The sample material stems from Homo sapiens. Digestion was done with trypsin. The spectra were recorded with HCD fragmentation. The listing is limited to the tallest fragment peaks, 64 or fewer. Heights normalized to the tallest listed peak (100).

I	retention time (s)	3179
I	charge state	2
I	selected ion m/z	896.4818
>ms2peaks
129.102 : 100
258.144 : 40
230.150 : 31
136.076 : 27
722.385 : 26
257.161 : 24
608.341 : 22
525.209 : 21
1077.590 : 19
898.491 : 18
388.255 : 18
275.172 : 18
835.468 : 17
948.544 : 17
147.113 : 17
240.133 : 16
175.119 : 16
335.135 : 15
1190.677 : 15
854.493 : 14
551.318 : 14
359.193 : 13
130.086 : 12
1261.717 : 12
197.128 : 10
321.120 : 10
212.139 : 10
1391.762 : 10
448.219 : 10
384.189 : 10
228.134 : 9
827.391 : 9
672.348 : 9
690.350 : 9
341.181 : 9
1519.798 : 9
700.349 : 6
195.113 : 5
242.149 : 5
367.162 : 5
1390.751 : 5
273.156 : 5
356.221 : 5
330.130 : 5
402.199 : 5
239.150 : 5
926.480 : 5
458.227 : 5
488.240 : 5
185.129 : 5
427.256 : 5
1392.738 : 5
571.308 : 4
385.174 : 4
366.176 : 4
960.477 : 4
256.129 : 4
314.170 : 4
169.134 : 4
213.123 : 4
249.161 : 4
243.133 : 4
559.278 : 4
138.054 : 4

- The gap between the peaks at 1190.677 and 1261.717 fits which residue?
  The peaks are 71.040 apart, matching alanine (A) with residue mass 71.037.

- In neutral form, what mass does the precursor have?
  (m/z − 1.00728) × 2 = 1790.949 Da.

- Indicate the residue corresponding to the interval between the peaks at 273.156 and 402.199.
  Spacing 129.043 -> glutamate (E), residue mass 129.043.

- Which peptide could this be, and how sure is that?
  (+43.01)-TKEEALELINGYIQK 99%

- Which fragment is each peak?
  129.102 y1-H2O
130.086 y1-NH3
136.076 imm Y
147.113 y1
185.129 internal AL
228.134 internal IN
242.149 internal IQ
243.133 internal LE
256.129 b2-NH3
257.161 y2-H2O
258.144 y2-NH3
273.156 b2
275.172 y2
314.170 internal EAL
330.130 internal EEA
335.135 internal NGY
356.221 internal LEL
384.189 b3-H2O
385.174 b3-NH3
388.255 y3
402.199 b3
427.256 internal ALEL
448.219 internal INGY
458.227 internal KEEA
551.318 y4
608.341 y5
722.385 y6
835.468 y7
948.544 y8
1077.590 y9
1190.677 y10
1261.717 y11
1390.751 y12
1519.798 y13

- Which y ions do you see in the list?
  y1, y2, y3, y4, y5, y6, y7, y8, y9, y10, y11, y12 and y13.

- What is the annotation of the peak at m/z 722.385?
  Ion: y6. m/z: 722.385. Corresponds to the last 6 residues (NGYIQK), charge 1+.

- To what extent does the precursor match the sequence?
  The theoretical m/z is 896.4780, which gives an error of +4.2 ppm.

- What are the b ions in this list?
  b2 and b3.